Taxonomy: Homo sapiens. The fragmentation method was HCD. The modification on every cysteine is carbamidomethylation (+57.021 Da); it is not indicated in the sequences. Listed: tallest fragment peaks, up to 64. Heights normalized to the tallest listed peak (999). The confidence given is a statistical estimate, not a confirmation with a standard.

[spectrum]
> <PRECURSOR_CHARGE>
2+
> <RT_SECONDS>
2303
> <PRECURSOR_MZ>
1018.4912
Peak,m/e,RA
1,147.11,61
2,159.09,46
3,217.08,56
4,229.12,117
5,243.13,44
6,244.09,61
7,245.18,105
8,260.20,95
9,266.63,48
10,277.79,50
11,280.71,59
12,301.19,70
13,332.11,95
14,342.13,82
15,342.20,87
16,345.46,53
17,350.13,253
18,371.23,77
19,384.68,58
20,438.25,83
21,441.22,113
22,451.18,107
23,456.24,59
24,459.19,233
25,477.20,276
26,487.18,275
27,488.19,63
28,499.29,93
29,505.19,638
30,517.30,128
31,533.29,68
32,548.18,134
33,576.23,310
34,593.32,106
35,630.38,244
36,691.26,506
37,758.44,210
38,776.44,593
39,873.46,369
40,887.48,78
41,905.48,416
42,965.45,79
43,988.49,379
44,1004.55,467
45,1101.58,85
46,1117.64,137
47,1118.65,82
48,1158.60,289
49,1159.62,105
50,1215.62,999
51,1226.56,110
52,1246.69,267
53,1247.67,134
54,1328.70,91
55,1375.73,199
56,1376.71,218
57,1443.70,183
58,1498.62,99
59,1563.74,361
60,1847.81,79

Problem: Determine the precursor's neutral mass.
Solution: Mass (neutral) 2034.968 Da, computed as (m/z − 1.00728) × 2.

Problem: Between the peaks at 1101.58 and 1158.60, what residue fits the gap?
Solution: The separation is 57.02, consistent with glycine (G) at residue mass 57.02.

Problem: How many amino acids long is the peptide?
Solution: Length: 18 residues.

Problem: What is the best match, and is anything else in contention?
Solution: QETYADIGGLDN[Deamidated]QIQEIK
Estimated confidence: strong, 95%

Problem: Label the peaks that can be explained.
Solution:
147.11,y1
229.12,int DI
244.09,int N[Deamidated]Q
260.20,y2
342.13,b3-NH3
350.13,int YAD
371.23,y3-H2O
451.18,int TYAD
499.29,y4-H2O
505.19,b4-NH3
517.30,y4
576.23,b5-NH3
630.38,y5
691.26,b6-NH3
758.44,y6
873.46,y7
988.49,y8
1101.58,y9
1158.60,y10
1215.62,y11
1328.70,y12
Another precursor seems to contribute: DTSEDIEELVEPVAAHGPK, 2+, precursor 1018.49. Ions: y3 301.19, y4 438.25, b5 548.18, y8 776.44, y9 905.48, y10 1004.55, y11 1117.64